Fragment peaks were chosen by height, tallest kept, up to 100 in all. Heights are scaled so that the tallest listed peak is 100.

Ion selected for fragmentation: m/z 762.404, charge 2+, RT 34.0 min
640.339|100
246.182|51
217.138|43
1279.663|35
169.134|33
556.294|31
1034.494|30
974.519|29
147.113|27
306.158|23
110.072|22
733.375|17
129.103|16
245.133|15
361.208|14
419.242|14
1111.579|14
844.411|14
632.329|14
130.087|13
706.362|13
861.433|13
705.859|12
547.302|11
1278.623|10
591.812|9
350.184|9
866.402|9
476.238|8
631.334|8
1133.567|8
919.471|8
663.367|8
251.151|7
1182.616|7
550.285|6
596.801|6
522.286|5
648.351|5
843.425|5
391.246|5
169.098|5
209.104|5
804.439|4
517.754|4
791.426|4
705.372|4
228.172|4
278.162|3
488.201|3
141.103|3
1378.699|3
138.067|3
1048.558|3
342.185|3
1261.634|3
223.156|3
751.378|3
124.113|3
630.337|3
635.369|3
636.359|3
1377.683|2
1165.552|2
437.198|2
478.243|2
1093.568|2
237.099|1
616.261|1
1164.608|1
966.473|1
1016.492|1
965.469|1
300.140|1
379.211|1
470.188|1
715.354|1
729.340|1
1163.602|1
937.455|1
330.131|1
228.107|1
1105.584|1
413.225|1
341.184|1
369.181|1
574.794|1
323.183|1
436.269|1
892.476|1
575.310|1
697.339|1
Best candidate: IMPAHLQTGVDDVK
Probability correct: 99%
Other possibilities: none close
Elemental formula: C66H110N18O21S
Monoisotopic mass: 1522.7814 Da
Bond coverage: 13 of 13
From protein: Phenylethanolamine N-methyltransferase (PNMT, P11086)
Location: 257-270
Organism: Homo sapiens
Order not fixed by the main ion series: none
Assigned peaks: 640.339 (y12^2+); 246.182 (y2); 217.138 (a2); 1279.663 (y12); 556.294 (y10^2+); 974.519 (y9); 147.113 (y1); 306.158 (int PAH); 110.072 (imm(H)); 733.375 (y7); 129.103 (y1-18); 245.133 (b2); 361.208 (y3); 419.242 (int PAHL); 1111.579 (y10); 844.411 (y8-17); 632.329 (y6); 130.087 (y1-17); 706.362 (y13^2+ M+1); 861.433 (y8); 705.859 (y13^2+); 547.302 (int PAHLQ); 1278.623 (b12); 591.812 (y11^2+); 476.238 (y4); 631.334 (y12-18^2+); 663.367 (b6); 251.151 (int HL); 1182.616 (y11); 550.285 (b5); 522.286 (a5); 648.351 (int PAHLQT); 843.425 (y8-18); 169.098 (int PA); 209.104 (int AH); 791.426 (b7); 228.172 (y2-18); 141.103 (int PA-28); 1048.558 (b10); 342.185 (b3); 223.156 (int HL-28); 635.369 (a6); 1377.683 (b13); 437.198 (int MPAH); 1093.568 (y10-18); 1164.608 (y11-18); 300.140 (int MPA); 379.211 (int HLQ); 1163.602 (b11); 330.131 (int VDD); 413.225 (b4); 892.476 (b8); 575.310 (y5); 697.339 (y13-17^2+)

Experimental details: The material is from Homo sapiens. The peptide ions were fragmented by HCD.